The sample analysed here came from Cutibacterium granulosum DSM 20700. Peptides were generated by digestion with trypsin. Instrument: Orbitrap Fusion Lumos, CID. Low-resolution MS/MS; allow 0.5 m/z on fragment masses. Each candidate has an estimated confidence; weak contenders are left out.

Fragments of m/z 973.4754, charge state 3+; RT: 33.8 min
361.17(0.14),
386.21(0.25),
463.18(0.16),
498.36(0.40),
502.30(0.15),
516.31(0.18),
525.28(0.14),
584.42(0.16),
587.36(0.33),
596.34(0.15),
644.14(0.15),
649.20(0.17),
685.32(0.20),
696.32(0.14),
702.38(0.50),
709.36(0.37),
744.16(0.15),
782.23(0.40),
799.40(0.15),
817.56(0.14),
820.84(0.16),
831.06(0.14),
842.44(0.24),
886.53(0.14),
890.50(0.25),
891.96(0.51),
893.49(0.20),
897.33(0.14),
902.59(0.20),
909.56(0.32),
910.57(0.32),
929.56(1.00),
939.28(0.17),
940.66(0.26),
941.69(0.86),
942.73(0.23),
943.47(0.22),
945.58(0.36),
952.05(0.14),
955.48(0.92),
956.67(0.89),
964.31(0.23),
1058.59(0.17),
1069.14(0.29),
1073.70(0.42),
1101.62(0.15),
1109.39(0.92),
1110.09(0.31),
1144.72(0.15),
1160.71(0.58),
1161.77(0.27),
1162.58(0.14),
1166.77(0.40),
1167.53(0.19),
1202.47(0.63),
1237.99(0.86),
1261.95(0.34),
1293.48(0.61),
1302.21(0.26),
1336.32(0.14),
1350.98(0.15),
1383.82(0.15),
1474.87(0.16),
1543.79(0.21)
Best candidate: ASSAQAADPDSEKSVVNTSYQGNIHLTK
Estimated probability: 99%
Close rivals: -
Modifications: none | Chemical formula: C122H196N36O47 | Calculated mass: 2917.4054 Da | Bond coverage: 16 of 27 | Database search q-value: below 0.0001 | Measured neutral mass: 2917.404 Da | Stretches of unproven order: A1-S3, A4-Q5, D10-K13, S14-V15, N17-T18, G22-I24, T27-K28
Matched peaks:
361.17(0.14) y3,
386.21(0.25) ?,
463.18(0.16) ?,
498.36(0.40) y4,
502.30(0.15) ?,
516.31(0.18) b6,
525.28(0.14) ?,
584.42(0.16) ?,
587.36(0.33) b7,
596.34(0.15) ?,
644.14(0.15) ?,
649.20(0.17) ?,
685.32(0.20) b8-NH3,
696.32(0.14) ?,
702.38(0.50) b8,
709.36(0.37) ?,
744.16(0.15) ?,
782.23(0.40) ?,
799.40(0.15) b9,
817.56(0.14) ?,
820.84(0.16) ?,
831.06(0.14) y15^2,
842.44(0.24) ?,
886.53(0.14) ?,
890.50(0.25) ?,
891.96(0.51) y25^3,
893.49(0.20) y8-NH3,
897.33(0.14) b10-NH3,
902.59(0.20) ?,
909.56(0.32) ?,
910.57(0.32) y8,
929.56(1.00) ?,
939.28(0.17) ?,
940.66(0.26) ?,
941.69(0.86) ?,
942.73(0.23) ?,
943.47(0.22) ?,
945.58(0.36) ?,
952.05(0.14) ?,
955.48(0.92) ?,
956.67(0.89) ?,
964.31(0.23) ?,
1058.59(0.17) ?,
1069.14(0.29) b21^2,
1073.70(0.42) y9,
1101.62(0.15) ?,
1109.39(0.92) y20^2,
1110.09(0.31) ?,
1144.72(0.15) ?,
1160.71(0.58) y10,
1161.77(0.27) y10+i,
1162.58(0.14) ?,
1166.77(0.40) y21^2,
1167.53(0.19) ?,
1202.47(0.63) y22^2,
1237.99(0.86) y23^2,
1261.95(0.34) ?,
1293.48(0.61) ?,
1302.21(0.26) ?,
1336.32(0.14) b26^2,
1350.98(0.15) ?,
1383.82(0.15) ?,
1474.87(0.16) y13,
1543.79(0.21) b16